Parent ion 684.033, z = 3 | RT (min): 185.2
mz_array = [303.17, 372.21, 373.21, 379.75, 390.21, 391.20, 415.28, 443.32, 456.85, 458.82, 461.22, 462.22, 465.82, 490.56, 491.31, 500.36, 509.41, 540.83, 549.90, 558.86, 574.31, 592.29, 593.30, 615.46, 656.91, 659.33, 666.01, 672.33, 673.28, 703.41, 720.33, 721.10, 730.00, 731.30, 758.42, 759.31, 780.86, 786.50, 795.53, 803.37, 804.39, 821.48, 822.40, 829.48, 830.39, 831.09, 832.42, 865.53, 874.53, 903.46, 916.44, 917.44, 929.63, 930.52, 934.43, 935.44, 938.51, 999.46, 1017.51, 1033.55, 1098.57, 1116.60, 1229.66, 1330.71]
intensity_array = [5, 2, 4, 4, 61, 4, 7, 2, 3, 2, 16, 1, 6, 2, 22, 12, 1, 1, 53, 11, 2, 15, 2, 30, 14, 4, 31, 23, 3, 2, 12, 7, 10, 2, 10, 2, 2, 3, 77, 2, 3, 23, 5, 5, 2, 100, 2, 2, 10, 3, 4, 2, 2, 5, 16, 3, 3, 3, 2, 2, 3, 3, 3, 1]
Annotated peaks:
* 303.17 = y2
* 390.21 = y3
* 461.22 = y4
* 592.29 = y5
* 720.33 = y6
* 821.48 = y7
* 934.43 = y8
* 1033.55 = y9
* 659.33 = b5
* 758.42 = b6
* 829.48 = b7
* 930.52 = b8
* 1017.51 = b9
* 1116.60 = b10
* 558.86 = b10^2+
* 1229.66 = b11
* 615.46 = b11^2+
* 1330.71 = b12
* 666.01 = b12^2+
* 730.00 = b13^2+
* 795.53 = b14^2+
* 831.09 = b15^2+
* 874.53 = b16^2+
* 938.51 = b17^2+
* 372.21 = y3-H2O
* 373.21 = y3-NH3
* 443.32 = y4-H2O
* 804.39 = y7-NH3
* 916.44 = y8-H2O
* 999.46 = b9-H2O
* 500.36 = b9-H2O^2+
* 1098.57 = b10-H2O
* 549.90 = b10-H2O^2+
* 656.91 = b12-H2O^2+
* 786.50 = b14-H2O^2+
* 929.63 = b17-H2O^2+
* 391.20 = y3 13C
* 462.22 = y4 13C
* 593.30 = y5 13C
* 759.31 = b6 13C
* 822.40 = y7 13C
* 830.39 = b7 13C
* 935.44 = y8 13C
Call: [TMT6plex]-SAAEAVATSVLTQMASQR (prob. 99%)
PTMs: a TMT 6/10/11-plex tag on the N-terminus
Calculated mass: 2049.0727 Da
Intensity explained: 85%
Cleavages seen: 13 of 17
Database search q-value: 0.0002
Protein match: Cyclic AMP-dependent transcription factor ATF-7 (ATF7, P17544)
Position in protein: 444-461

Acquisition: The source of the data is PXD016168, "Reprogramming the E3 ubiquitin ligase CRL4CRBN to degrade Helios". The material is from Homo sapiens. Sample details: run type: fraction series; strain: Jurkat; material: cells; health: T-cell acute lymphoblastic leukemia cell line; time: 4 hours; tmt channels: vehicle (DMSO) x3, ALV1 1 µM, ALV2 1 µM; fraction: 5. Peptides were generated by digestion with trypsin. Fragmentation by CID; spectra measured on Orbitrap Fusion Lumos. Fragment m/z values are accurate only to about 0.5.